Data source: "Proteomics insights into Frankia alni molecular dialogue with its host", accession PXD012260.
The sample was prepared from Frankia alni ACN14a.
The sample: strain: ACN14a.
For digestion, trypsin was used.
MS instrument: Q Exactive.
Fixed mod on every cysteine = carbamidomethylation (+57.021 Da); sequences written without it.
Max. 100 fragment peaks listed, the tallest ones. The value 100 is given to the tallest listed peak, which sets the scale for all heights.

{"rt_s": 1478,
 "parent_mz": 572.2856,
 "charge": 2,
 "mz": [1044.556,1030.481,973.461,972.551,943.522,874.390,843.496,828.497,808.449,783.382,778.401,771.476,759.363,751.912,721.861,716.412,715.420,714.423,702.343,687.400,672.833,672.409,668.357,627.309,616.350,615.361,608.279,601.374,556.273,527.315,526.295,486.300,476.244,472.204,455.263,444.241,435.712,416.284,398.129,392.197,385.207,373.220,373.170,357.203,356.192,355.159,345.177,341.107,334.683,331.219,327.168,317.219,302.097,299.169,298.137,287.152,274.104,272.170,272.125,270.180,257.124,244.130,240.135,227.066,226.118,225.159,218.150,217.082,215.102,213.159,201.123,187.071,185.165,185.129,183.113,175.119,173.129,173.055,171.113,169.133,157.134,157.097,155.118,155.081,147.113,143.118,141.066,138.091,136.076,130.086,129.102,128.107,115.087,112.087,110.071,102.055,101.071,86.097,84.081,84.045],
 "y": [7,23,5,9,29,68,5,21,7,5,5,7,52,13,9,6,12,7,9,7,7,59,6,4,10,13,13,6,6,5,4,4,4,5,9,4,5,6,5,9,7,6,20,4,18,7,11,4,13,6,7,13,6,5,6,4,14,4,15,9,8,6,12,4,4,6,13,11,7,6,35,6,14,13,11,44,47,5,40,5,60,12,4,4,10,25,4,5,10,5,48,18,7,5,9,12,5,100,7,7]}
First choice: LGVDGEPTAER
Estimated confidence: confident, 99%
PTMs: none
Monoisotopic mass: 1142.5568 Da
Intensity explained: 33%
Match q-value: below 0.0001
From protein: EF-hand domain-containing protein (FRAAL2455, Q0RMZ2)
Neutral mass: 1142.557 Da
Ion assignments:
175.119 → y1
476.244 → y4
287.152 → y5++
702.343 → y6
759.363 → y7
874.390 → y8
973.461 → y9
1030.481 → y10
171.113 → b2
270.180 → b3
385.207 → b4
556.273 → y5-NH3
143.118 → a2
272.125 → int(GVD)
302.097 → int(DGE)
84.045 → immonium E-H2O
86.097 → immonium L/I
102.055 → immonium E
112.087 → immonium R-NH3
Probably co-isolated: VTDGVGAQVVAK, charge 2, m/z 572.32; its peaks: y1 147.113, b2 201.123, y2 218.150, y3 317.219, b4 373.170, y4 416.284, y7 672.409, y8 771.476, y9 828.497, y10 943.522